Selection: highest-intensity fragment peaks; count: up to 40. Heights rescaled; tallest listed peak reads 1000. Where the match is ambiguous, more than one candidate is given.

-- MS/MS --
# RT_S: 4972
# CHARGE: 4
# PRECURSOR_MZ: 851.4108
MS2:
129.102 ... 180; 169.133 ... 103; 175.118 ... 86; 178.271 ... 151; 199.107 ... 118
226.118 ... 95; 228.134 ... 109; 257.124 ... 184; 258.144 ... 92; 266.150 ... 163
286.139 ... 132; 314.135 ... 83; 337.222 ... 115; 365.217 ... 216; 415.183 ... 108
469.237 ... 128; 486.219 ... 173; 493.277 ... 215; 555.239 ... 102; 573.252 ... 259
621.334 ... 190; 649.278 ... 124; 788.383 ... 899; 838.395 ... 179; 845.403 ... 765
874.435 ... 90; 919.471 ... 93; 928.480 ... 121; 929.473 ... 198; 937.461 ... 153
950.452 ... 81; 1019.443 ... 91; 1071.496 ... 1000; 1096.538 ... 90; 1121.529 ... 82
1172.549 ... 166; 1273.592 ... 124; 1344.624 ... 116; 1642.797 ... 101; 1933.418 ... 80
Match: (cam)-VEEASPPAVQQPTDPASPTVATTPEPVGSDAGDK (very low, 30%); VE(cam)EASPPAVQQPTDPASPTVATTPEPVGSDAGDK (very low, 5%); anything else (medium, 65%)
Same sequence; the site is what is uncertain.
Annotation for the leading candidate: a1 at 129.102, int(PT) at 199.107, int(QP) at 226.118, int(VQ) at 228.134, int(QQ) at 257.124, a2 at 258.144, int(PPA) at 266.150, b2 at 286.139, int(PTD) at 314.135, int(PPAV) at 365.217, b3 at 415.183, b4 at 486.219, int(PPAVQ) at 493.277, b5-H2O at 555.239, b5 at 573.252, int(PPAVQQ) at 621.334, y7 at 649.278, b8 at 838.395, y9 at 845.403, b9 at 937.461, y11 at 1071.496, y12 at 1172.549, y13 at 1273.592, y14 at 1344.624

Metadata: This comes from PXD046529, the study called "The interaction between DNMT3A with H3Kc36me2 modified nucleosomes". Biological source: Homo sapiens. Experimental condition: material: recombinant DNMT3A1 (1-427) in complex with H3Kc36me2 nucleosomes; treatment: EDC/sulfo-NHS cross-linking; extract: gel bands above DNMT3A1 1-427, tryptic digest. Enzyme used for proteolysis: trypsin. Note that the instrument was Orbitrap Fusion Lumos.